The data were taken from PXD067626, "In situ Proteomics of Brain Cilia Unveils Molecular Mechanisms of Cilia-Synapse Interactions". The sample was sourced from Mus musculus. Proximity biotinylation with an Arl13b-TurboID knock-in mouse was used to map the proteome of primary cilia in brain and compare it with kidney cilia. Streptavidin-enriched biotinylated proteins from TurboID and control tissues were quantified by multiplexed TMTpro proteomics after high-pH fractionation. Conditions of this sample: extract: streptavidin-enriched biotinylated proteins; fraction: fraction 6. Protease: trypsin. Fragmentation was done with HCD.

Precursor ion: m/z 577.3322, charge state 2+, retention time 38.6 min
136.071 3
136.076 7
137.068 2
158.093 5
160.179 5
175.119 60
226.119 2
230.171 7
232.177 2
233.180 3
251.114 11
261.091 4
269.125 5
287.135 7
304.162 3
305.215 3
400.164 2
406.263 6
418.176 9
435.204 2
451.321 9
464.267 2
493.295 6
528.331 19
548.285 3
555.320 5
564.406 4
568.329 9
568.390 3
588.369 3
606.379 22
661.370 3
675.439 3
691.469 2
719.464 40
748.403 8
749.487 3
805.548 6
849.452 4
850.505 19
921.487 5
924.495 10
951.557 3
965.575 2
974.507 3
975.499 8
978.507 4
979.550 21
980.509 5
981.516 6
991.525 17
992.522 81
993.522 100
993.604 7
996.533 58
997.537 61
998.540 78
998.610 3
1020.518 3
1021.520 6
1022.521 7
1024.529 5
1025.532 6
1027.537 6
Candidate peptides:
- [+304.2071]-TSLLMER [0.99]
Molecular formula: C43[13C]7H89N11[15N]2O15S; Precursor error: +0.1 ppm; Intensity explained: 28%; Backbone bonds with an ion: 6 of 6; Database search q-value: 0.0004; Observed mass: 1152.650 Da; Termini: one end was not made by the enzyme; Order taken from the database: none
What each peak is: 158.093 is y1-17, 175.119 is y1, 287.135 is y2-17, 304.162 is y2, 305.215 is tag ion, 406.263 is b1, 418.176 is y3-17, 435.204 is y3, 493.295 is b2, 548.285 is y4, 568.329 is parent-18(2+), 588.369 is b3-18, 606.379 is b3, 661.370 is y5, 691.469 is a4, 719.464 is b4, 748.403 is y6, 850.505 is b5, 951.557 is a6, 979.550 is b6